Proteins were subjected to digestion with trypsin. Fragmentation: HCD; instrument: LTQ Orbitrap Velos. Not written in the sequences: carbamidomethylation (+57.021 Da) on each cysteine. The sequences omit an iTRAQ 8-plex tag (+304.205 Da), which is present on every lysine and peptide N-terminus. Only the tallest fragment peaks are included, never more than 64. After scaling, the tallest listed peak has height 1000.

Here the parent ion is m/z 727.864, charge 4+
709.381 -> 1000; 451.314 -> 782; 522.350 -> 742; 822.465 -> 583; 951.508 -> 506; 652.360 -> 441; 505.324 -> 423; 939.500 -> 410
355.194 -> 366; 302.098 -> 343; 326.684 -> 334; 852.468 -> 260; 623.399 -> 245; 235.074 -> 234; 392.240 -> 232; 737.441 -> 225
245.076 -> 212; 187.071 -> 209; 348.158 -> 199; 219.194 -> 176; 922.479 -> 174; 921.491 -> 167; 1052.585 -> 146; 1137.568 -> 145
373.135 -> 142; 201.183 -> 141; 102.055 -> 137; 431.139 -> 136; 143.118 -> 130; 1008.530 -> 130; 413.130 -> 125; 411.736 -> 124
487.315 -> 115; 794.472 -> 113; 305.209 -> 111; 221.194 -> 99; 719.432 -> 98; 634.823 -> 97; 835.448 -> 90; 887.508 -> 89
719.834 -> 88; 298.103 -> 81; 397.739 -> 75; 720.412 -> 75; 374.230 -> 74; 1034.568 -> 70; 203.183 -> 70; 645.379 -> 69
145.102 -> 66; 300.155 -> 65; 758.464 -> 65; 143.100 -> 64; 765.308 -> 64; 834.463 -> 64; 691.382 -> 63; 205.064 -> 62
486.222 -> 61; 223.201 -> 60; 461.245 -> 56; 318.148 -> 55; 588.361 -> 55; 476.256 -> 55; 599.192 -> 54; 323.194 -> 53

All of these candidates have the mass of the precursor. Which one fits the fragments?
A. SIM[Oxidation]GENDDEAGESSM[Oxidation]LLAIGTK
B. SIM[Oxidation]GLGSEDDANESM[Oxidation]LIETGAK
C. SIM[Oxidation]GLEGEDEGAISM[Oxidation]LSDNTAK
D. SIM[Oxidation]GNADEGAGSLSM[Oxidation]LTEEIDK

The peptide is SIM[Oxidation]GLEGEDEGAISM[Oxidation]LSDNTAK (C). How many b and y ions match? 7 for A, 7 for B, 15 for C and 5 for D.

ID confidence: 99%
Peak annotations: 102.06: immonium E; 187.07: internal EG; 205.06: internal M[Oxidation]G; 235.07: internal SM[Oxidation]; 245.08: internal ED; 300.16: internal GLE; 302.10: internal GED; 305.21: cleaved tag; 318.15: internal IM[Oxidation]G; 348.16: internal ISM[Oxidation]; 373.14: internal DEGA; 392.24: b1+; 431.14: internal EGED; 451.31: y1+; 461.25: y6-H2O++; 487.32: b2-H2O+; 505.32: b2+; 522.35: y2+; 588.36: b3-CH4SO+; 623.40: y3+; 634.82: y9-H2O++; 645.38: b4-CH4SO+; 652.36: b3+; 709.38: b4+; 719.43: y4-H2O+; 720.41: y4-NH3+; 737.44: y4+; 758.46: b5-CH4SO+; 794.47: a5+; 822.47: b5+; 834.46: y5-H2O+; 835.45: y5-NH3+; 852.47: y5+; 887.51: b6-CH4SO+; 921.49: y6-H2O+; 922.48: y6-NH3+; 939.50: y6+; 951.51: b6+; 1008.53: b7+; 1034.57: y7-H2O+; 1052.59: y7+; 1137.57: b8+